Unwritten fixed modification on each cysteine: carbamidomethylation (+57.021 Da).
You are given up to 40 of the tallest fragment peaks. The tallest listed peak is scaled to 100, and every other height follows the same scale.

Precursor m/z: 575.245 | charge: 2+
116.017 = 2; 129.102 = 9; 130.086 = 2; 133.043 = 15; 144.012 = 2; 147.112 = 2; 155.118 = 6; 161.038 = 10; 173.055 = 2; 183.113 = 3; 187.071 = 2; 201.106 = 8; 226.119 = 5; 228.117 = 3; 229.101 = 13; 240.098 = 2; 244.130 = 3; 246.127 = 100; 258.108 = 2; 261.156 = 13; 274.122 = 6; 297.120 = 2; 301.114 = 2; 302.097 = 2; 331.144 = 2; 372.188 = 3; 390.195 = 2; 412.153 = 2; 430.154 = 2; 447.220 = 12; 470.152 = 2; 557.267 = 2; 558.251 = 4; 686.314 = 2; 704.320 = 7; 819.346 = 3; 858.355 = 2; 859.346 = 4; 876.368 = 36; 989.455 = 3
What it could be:
#1 CIGDEQGENK: 0.99
Modifications: only the fixed ones
Share of listed intensity explained: 81%
Backbone bonds with an ion: 8 of 9
Neutral mass: 1148.475 Da
Order not fixed by the main ion series: E5-Q6
Ions assigned: {"129.102": "y1-H2O", "130.086": "y1-NH3", "133.043": "a1", "147.112": "y1", "173.055": "int GD", "187.071": "int GE", "240.098": "int EQ-H2O", "244.130": "y2-NH3", "246.127": "a2", "258.108": "int EQ", "261.156": "y2", "274.122": "b2", "301.114": "int GEN", "302.097": "int GDE", "331.144": "b3", "372.188": "y3-H2O", "390.195": "y3", "430.154": "int GDEQ", "447.220": "y4", "557.267": "y5-H2O", "558.251": "y5-NH3", "686.314": "y6-H2O", "704.320": "y6", "819.346": "y7", "858.355": "y8-H2O", "859.346": "y8-NH3", "876.368": "y8", "989.455": "y9"}

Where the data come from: Species: Homo sapiens. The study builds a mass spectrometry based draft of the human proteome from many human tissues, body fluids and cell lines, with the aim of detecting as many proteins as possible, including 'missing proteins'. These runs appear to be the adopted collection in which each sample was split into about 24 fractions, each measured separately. Frag. method: HCD.